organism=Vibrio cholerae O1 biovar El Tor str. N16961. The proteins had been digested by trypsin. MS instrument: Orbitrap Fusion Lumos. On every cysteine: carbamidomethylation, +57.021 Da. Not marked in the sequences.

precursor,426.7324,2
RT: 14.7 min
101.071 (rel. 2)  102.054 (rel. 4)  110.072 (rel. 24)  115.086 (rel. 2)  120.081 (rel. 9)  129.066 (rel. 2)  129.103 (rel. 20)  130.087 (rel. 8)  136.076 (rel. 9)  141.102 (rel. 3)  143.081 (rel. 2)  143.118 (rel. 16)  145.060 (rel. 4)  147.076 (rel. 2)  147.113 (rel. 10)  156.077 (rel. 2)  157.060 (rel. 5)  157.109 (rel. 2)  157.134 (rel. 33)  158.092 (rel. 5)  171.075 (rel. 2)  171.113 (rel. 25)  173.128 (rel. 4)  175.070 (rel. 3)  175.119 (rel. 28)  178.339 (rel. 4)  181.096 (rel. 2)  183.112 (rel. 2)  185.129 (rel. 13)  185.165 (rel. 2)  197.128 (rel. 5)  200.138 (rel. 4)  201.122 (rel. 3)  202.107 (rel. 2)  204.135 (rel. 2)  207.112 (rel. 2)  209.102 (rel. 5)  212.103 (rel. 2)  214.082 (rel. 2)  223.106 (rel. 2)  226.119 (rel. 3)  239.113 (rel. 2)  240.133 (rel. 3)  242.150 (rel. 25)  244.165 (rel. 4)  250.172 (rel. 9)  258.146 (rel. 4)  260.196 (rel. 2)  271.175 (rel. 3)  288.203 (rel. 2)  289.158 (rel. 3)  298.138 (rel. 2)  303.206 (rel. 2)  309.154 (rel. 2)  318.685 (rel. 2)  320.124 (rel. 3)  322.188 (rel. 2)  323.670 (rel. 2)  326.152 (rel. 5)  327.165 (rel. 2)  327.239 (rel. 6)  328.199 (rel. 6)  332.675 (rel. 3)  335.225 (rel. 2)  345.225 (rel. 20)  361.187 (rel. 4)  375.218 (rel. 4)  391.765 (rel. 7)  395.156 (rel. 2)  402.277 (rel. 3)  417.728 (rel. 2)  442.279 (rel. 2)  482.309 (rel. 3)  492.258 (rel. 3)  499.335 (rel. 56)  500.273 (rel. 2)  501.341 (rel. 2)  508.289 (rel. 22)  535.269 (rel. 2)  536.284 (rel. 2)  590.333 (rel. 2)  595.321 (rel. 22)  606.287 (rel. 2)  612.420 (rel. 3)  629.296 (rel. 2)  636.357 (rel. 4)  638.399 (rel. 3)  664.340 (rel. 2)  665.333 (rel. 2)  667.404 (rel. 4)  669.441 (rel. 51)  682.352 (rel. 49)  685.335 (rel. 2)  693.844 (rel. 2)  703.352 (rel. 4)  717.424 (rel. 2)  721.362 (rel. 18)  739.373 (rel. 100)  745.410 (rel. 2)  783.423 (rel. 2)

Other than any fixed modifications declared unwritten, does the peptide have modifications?
No, none.

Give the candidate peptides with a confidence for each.
LGSSYGIR [99%]

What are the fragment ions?
| m/z | ion |
|---|---|
| 136.076 | immonium Y |
| 143.118 | a2 |
| 145.060 | int. GS |
| 147.076 | int. SS-CO |
| 157.060 | int. SS-H2O |
| 157.109 | y1-H2O |
| 158.092 | y1-NH3 |
| 171.113 | b2 |
| 175.070 | int. SS |
| 175.119 | y1 |
| 240.133 | b3-H2O |
| 258.146 | b3 |
| 271.175 | y2-NH3 |
| 288.203 | y2 |
| 289.158 | y5-H2O(2+) |
| 327.165 | b4-H2O |
| 328.199 | y3-NH3 |
| 332.675 | y6-H2O(2+) |
| 345.225 | y3 |
| 361.187 | y7-H2O(2+) |
| 395.156 | int. GSSY |
| 417.728 | precursor-H2O(2+) |
| 508.289 | y4 |
| 595.321 | y5 |
| 664.340 | y6-H2O |
| 682.352 | y6 |
| 721.362 | y7-H2O |
| 739.373 | y7 |

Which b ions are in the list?
b2 and b3.

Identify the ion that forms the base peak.
The ion y7 gives the peak at m/z 739.373; it corresponds to the last 7 residues (GSSYGIR), charge 1+.

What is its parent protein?
Ribosome maturation factor RimM (rimM, Q9KUF9), residues 19 to 26.

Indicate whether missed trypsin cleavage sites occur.
Zero missed sites.